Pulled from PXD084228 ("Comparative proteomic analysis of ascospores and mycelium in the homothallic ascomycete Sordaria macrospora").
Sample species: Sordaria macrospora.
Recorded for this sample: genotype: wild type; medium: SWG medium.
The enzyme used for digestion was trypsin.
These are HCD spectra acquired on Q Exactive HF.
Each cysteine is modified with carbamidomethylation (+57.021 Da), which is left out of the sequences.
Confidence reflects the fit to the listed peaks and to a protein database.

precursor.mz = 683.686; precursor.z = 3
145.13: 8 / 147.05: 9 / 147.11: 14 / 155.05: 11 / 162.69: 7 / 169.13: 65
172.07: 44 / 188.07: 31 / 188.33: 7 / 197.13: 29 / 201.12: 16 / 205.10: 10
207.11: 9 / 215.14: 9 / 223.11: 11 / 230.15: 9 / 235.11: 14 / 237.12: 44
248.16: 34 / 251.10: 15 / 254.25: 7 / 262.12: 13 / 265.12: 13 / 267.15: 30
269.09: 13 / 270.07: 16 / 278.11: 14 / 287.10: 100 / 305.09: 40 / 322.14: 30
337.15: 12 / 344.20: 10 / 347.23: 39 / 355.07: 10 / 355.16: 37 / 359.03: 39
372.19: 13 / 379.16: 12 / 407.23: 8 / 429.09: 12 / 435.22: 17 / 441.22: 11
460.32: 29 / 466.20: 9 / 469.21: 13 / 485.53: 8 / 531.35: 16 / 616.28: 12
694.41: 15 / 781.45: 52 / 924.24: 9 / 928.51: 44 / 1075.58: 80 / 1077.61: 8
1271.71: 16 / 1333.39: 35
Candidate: GNDITYNPVFFSYAIVTK
Posterior probability: 0.99
Modified residues: none
Theoretical neutral mass: 2048.0255 Da
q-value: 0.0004
Measured neutral mass: 2048.036 Da
Ion assignments: 147.11 -> y1; 155.05 -> b2-NH3; 169.13 -> int(PV-CO); 172.07 -> b2; 197.13 -> int(PV); 201.12 -> int(VT); 207.11 -> int(FS-CO); 215.14 -> int(IT); 223.11 -> int(SY-CO); 230.15 -> y2-H2O; 235.11 -> int(FS); 237.12 -> int(TY-CO); 248.16 -> y2; 251.10 -> int(SY); 265.12 -> int(TY); 269.09 -> b3-H2O; 270.07 -> b3-NH3; 278.11 -> int(YN); 287.10 -> b3; 322.14 -> int(SYA); 344.20 -> int(PVF); 347.23 -> y3; 379.16 -> int(TYN); 435.22 -> int(SYAI); 460.32 -> y4; 469.21 -> int(FSYA); 531.35 -> y5; 694.41 -> y6; 781.45 -> y7; 928.51 -> y8; 1075.58 -> y9; 1271.71 -> y11